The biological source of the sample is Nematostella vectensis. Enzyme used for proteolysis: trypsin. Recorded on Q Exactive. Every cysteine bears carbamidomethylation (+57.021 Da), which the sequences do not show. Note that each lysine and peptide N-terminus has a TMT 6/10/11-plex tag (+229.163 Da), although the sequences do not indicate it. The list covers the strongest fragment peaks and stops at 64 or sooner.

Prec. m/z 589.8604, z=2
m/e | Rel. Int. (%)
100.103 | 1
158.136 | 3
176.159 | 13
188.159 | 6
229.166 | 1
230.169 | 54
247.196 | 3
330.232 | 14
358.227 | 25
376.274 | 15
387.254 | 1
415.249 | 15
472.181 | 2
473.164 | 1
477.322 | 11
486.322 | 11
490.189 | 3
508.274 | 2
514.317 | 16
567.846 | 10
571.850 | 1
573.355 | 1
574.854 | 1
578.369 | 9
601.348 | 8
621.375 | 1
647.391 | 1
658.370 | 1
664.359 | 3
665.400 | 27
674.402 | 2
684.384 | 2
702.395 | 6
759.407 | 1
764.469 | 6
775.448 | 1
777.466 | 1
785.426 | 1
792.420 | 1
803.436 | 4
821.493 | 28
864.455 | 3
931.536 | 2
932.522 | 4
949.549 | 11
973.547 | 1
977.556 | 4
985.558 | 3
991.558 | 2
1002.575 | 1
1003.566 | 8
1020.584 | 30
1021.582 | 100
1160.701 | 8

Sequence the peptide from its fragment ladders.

Precursor m/z 589.8604, charge 2+, neutral mass 1177.706 Da.

y-ion ladder, read starting at the C-terminus, from H2O plus a proton (19.018):
y1 376.274: +357.256 = K(+229.16)
y2 477.322: +101.048 = T
y3 578.369: +101.047 = T
y4 665.400: +87.031 = S
y5 764.469: +99.069 = V
y6 821.493: +57.024 = G
Taking the last y ion from MH+ leaves 357.22 = Q with the terminal +229.16

Here is the b series, read from the N-terminus and starting from a proton (1.007):
b1 358.227: +357.220 = Q with the terminal +229.16
b2 415.249: +57.022 = G
b3 514.317: +99.068 = V
b4 601.348: +87.031 = S
b5 702.395: +101.047 = T
b6 803.436: +101.041 = T
Step from the last b ion to MH+ less water: 357.27 = K(+229.16)

matched_peptide = QGVSTTK; calculated_mass = 1177.707 Da.

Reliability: high
Assignments: {"whole tag": 230.169, "a1": 330.232, "b1": 358.227, "y1": 376.274, "a2": 387.254, "b2": 415.249, "y2": 477.322, "a3": 486.322, "b3": 514.317, "a4": 573.355, "y3": 578.369, "b4": 601.348, "y4-H2O": 647.391, "y4": 665.400, "a5": 674.402, "b5-H2O": 684.384, "b5": 702.395, "y5": 764.469, "a6": 775.448, "b6-H2O": 785.426, "b6": 803.436, "y6": 821.493}